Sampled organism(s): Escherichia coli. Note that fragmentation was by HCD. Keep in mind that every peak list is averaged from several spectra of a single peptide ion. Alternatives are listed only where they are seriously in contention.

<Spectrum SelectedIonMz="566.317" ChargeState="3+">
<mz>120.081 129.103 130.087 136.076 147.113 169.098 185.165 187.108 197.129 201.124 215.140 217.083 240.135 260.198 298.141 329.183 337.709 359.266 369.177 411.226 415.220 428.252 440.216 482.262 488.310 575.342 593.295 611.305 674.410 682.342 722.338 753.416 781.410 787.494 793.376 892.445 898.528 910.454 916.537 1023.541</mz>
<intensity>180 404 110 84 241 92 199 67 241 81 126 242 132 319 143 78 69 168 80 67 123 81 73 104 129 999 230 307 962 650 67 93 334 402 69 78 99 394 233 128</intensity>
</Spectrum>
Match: Q[Gln->pyro-Glu]IEKEAVEIVSEVLK
Conf.: 99%
Mods: cyclisation to pyroglutamate on Q1
Molecular formula: C76H129N17O26
Calculated monoisotopic mass: 1695.9295 Da
Source protein: Phosphoglucomutase (pgm, P36938)
Position in protein: 530-544
Residues the ladder does not order: Q1-K4
Labelled peaks: y1-H2O at 129.103; y1-NH3 at 130.087; y1 at 147.113; int. VS-H2O at 169.098; int. VS at 187.108; a2 at 197.129; int. SE at 217.083; y2 at 260.198; int. KEA at 329.183; y6²⁺ at 337.709; y3 at 359.266; int. VSEV at 415.220; int. KEAV at 428.252; b4 at 482.262; y4 at 488.310; y5 at 575.342; b5-H2O at 593.295; b5 at 611.305; y6 at 674.410; b6 at 682.342; a7 at 753.416; b7 at 781.410; y7 at 787.494; b8-H2O at 892.445; y8-H2O at 898.528; b8 at 910.454; y8 at 916.537; b9 at 1023.541